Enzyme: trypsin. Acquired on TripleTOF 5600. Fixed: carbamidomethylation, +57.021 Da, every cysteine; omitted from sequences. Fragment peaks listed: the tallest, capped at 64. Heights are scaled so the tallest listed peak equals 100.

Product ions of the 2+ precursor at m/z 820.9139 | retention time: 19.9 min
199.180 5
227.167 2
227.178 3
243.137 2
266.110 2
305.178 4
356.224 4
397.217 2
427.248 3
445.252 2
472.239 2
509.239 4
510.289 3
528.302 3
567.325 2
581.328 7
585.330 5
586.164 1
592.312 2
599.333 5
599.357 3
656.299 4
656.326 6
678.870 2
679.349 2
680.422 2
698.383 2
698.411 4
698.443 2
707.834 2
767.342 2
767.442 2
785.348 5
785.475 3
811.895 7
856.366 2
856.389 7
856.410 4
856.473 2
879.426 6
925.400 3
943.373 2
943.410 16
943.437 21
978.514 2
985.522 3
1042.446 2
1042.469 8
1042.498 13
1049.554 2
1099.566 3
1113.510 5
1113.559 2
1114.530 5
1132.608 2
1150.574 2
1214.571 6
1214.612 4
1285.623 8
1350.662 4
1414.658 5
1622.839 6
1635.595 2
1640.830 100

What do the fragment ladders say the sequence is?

Charge 2+ and m/z 820.9139 put the neutral mass of the precursor at 1639.813 Da.

The y series goes from the C-terminus, and its starting value is water plus a proton (19.018):
y ion 305.178: +286.160 = a gap that this step does not resolve
y ion 509.239: +204.061 = a gap that could be G + M(+15.99)
y ion 656.299: +147.060 = F
y ion 785.348: +129.049 = E
y ion 856.389: +71.041 = A
y ion 943.410: +87.021 = S
y ion 1042.498: +99.088 = V
y ion 1214.571: +172.073 = a gap that could be A + T
y ion 1285.623: +71.052 = A
y ion 1414.658: +129.035 = E
Between the last y ion and the whole peptide (MH+): 226.16 = tentatively L/I + L/I

b ions in order from the N-terminus, measured from a proton (1.007):
b2 227.178: +226.171 = tentatively L/I + L/I
b3 356.224: +129.046 = E
b4 427.248: +71.024 = A
b5 528.302: +101.054 = T
b6 599.333: +71.031 = A
b7 698.411: +99.078 = V
b9 856.473: +158.062 = a gap that could be A + S, or G + T
b10 985.522: +129.049 = E
b11 1132.608: +147.086 = F

The steps fix {226.171}EATAVSAEF{204.061}{286.160}, where a mass stands for residues that they leave open.

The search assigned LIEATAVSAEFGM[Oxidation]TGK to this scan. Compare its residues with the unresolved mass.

226.171 = LI (calculated 226.168)
204.061 = GM[Oxidation] (calculated 204.057)
286.160 = TGK (calculated 286.164)
Calculated mass 1639.813 Da; observed 1639.813 Da.

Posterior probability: 0.99
Peak labels: 1640.830 [parent], 943.410 [y9], 1042.498 [y10], 1285.623 [y13], 811.895 [parent-H2O++], 856.389 [y8], 581.328 [b6-H2O], 1214.571 [y12], 879.426 [y9-CH4SO], 599.333 [b6], 1113.510 [y11], 1414.658 [y14], 199.180 [a2], 785.348 [y7], 305.178 [y3], 698.411 [b7], 356.224 [b3], 656.299 [y6], 1350.662 [y14-CH4SO], 509.239 [y5], 227.178 [b2], 925.400 [y9-H2O], 528.302 [b5], 427.248 [b4], 985.522 [b10], 510.289 [b5-H2O], 707.834 [y14++], 856.473 [b9], 1150.574 [y12-CH4SO], 767.342 [y7-H2O], 592.312 [y6-CH4SO], 767.442 [b8-H2O], 1132.608 [b11]